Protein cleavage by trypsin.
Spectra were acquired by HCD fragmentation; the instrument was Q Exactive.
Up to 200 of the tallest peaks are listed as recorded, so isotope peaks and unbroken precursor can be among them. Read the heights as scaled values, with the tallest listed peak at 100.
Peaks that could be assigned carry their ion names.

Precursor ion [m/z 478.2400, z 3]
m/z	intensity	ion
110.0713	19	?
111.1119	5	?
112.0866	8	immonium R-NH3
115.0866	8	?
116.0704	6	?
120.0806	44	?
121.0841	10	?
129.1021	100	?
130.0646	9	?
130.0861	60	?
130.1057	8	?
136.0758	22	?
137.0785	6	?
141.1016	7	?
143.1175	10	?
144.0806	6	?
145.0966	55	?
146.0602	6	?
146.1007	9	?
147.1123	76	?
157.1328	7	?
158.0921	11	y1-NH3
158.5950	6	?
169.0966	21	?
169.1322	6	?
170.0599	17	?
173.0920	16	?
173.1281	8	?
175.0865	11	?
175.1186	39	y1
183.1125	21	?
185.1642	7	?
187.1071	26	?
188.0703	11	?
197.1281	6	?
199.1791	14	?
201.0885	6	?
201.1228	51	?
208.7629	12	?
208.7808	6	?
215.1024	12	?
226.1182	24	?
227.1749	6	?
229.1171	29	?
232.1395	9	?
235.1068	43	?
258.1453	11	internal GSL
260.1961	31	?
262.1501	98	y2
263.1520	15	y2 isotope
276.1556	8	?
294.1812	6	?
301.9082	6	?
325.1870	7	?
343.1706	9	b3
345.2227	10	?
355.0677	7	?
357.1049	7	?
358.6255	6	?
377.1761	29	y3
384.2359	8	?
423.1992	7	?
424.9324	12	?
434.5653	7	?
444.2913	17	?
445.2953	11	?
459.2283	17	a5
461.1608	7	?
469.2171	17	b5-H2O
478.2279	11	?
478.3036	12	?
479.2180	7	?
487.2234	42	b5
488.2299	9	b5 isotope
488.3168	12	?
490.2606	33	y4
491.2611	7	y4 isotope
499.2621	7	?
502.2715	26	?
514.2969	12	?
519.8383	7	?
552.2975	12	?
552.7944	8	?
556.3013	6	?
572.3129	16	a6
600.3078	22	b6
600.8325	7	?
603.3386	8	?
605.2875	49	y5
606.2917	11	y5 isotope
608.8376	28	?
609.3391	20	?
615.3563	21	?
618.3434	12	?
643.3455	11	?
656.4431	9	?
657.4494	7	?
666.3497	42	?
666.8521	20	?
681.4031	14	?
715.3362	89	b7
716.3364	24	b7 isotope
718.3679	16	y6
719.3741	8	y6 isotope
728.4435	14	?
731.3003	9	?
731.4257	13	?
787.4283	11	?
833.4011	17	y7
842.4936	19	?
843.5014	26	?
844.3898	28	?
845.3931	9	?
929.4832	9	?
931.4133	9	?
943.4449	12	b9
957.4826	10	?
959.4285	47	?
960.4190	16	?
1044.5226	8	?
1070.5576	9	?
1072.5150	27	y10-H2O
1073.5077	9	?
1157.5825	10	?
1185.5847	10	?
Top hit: RADGSLDLDLDSR
How sure: 99%
Elemental formula: C57H97N19O24 | Theoretical neutral mass: 1431.6954 Da | Error: +1.9 ppm | Matched intensity: 29% | Bonds covered: 9 of 12 | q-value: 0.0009 | Measured neutral mass: 1431.698 Da